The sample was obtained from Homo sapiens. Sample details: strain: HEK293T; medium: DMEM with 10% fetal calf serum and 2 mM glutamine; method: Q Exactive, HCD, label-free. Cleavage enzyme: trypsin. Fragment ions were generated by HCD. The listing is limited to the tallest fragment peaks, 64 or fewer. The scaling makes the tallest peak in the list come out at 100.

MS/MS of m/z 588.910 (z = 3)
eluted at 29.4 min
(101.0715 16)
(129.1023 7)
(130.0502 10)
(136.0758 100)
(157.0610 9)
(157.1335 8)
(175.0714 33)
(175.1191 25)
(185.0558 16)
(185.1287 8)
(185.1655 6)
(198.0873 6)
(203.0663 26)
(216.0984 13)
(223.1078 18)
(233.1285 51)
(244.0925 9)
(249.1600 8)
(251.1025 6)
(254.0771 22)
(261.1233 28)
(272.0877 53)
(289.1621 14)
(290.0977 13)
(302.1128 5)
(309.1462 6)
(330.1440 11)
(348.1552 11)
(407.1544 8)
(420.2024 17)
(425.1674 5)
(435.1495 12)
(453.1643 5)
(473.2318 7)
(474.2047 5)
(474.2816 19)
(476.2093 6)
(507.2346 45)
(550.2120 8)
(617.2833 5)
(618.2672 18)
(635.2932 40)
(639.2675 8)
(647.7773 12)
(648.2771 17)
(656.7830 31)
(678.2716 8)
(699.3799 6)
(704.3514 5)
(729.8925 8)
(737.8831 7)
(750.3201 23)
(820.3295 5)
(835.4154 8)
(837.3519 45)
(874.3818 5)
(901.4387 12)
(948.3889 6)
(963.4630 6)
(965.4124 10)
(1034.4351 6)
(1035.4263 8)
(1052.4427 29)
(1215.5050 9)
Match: DSSYPYSQSDQSMNR
Probability: 99%
Mods: none | Elemental formula: C71H105N21O30S | Calculated monoisotopic mass: 1763.7057 Da | Protein match: BAG family molecular chaperone regulator 4 (BAG4, O95429) | Taxon: Homo sapiens | Order taken from the database: D1-S2
Annotated peaks:
- 101.0715: immonium Q
- 136.0758: immonium Y
- 175.0714: a2+
- 175.1191: y1+
- 185.0558: b2-H2O+
- 198.0873: int(SQ-H2O)
- 203.0663: b2+
- 216.0984: int(SQ)
- 223.1078: int(SY-CO)
- 233.1285: int(YP-CO)
- 244.0925: int(DQ)
- 251.1025: int(SY)
- 261.1233: int(YP)
- 272.0877: b3-H2O+
- 289.1621: y2+
- 290.0977: b3+
- 309.1462: y5-H2O++
- 330.1440: int(SYP-H2O)
- 348.1552: int(SYP)
- 420.2024: y3+
- 425.1674: a4+
- 435.1495: b4-H2O+
- 453.1643: b4+
- 474.2047: y8-H2O++
- 507.2346: y4+
- 550.2120: b5+
- 617.2833: y5-H2O+
- 618.2672: y5-NH3+
- 635.2932: y5+
- 647.7773: y11-H2O++
- 648.2771: y11-H2O++ M+1
- 656.7830: y11++
- 678.2716: int(PYSQSD)
- 750.3201: y6+
- 820.3295: y7-NH3+
- 837.3519: y7+
- 948.3889: y8-NH3+
- 965.4124: y8+
- 1034.4351: y9-H2O+
- 1052.4427: y9+
- 1215.5050: y10+